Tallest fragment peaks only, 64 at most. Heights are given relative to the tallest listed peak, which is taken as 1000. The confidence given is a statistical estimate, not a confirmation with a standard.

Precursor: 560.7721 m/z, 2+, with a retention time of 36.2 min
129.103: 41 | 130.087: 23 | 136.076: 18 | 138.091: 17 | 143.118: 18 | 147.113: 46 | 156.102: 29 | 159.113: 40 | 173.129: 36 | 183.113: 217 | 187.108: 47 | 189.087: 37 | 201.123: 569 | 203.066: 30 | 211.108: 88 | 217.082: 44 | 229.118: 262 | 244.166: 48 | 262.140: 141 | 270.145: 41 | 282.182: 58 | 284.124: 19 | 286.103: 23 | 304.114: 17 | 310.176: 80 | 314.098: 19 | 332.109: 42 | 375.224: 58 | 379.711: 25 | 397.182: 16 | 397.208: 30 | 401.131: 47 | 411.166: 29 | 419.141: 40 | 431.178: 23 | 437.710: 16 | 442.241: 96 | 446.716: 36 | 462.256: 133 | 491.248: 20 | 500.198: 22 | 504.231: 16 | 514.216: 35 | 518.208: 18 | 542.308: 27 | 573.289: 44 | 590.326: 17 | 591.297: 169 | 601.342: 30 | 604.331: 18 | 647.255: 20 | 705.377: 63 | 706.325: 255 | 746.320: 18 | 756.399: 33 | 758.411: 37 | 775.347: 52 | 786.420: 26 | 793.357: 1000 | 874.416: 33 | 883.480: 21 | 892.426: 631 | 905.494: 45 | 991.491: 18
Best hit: EVVSDESIDK
ID confidence: firm, 99%
PTMs: none
Calculated mass: 1119.5295 Da
Precursor error: +0.1 ppm
Cleavages seen: 9 of 9
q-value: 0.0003
Protein match: Copper transport protein CTR1 (CTR1, Q59NP1)
Position in protein: 153-162
Taxon: Candida albicans
Residues the ladder does not order: none
Peak annotations:
793.357	y7
892.426	y8
201.123	a2
229.118	b2
706.325	y6
591.297	y5
262.140	y2
462.256	y4
211.108	b2-H2O
310.176	b3-H2O
375.224	y3
775.347	y7-H2O
187.108	internal VS
147.113	y1
573.289	y5-H2O
332.109	internal SDE
129.103	y1-H2O
419.141	internal SDES
159.113	internal VS-CO
446.716	y8^2
874.416	y8-H2O
203.066	internal SD
397.208	b4-H2O
431.178	internal VSDE
130.087	y1-NH3
314.098	internal SDE-H2O
746.320	b7
991.491	y9
397.182	y7^2
437.710	y8-H2O^2
Probably co-isolated: SESITITNEK/2 at m/z 561.29, with b2 217.082, b3 304.114, y4 491.248, y5 604.331, y6 705.377, y8 905.494

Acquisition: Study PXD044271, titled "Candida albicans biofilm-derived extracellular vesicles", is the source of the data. Species: Candida albicans. Experimental condition: strain: SC5314; material: biofilm-derived extracellular vesicles; medium: RPMI 1640 with HEPES; time: 48 h biofilm growth. Protein digestion was performed with trypsin. Spectra were acquired on Q Exactive HF.